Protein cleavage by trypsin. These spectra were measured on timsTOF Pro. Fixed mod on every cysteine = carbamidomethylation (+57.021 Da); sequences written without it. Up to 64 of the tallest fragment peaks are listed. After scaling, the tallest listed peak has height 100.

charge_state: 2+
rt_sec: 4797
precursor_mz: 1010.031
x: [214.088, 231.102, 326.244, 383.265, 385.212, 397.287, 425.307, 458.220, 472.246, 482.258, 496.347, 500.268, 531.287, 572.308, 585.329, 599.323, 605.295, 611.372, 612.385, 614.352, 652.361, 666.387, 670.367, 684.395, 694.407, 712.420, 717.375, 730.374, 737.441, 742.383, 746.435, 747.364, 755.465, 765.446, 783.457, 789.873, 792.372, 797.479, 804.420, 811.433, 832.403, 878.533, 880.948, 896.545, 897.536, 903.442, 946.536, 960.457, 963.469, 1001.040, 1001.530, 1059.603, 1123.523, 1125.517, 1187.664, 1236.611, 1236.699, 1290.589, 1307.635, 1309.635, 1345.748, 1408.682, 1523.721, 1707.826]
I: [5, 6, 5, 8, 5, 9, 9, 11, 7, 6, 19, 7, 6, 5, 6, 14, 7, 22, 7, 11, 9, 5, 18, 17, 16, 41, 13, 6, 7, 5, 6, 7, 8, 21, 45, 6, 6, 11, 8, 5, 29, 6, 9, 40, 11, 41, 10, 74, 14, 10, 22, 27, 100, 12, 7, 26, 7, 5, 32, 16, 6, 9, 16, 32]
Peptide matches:
* VIVLADTALYGADLDEAAAK - secure
Calculated monoisotopic mass: 2018.0572 Da
Share of listed intensity explained: 68%
Annotation: 326.244 internal-IVL, 425.307 b4, 472.246 y5-NH3, 496.347 b5, 611.372 b6, 694.407 b7-H2O, 712.420 b7, 717.375 y7, 755.465 a8, 765.446 b8-H2O, 783.457 b8, 832.403 y8, 878.533 b9-H2O, 896.545 b9, 903.442 y9, 960.457 y10, 1001.040 parent-H2O 2+, 1001.530 parent-NH3 2+, 1059.603 b10, 1123.523 y11, 1187.664 b12, 1236.611 y12, 1307.635 y13, 1408.682 y14, 1523.721 y15, 1707.826 y17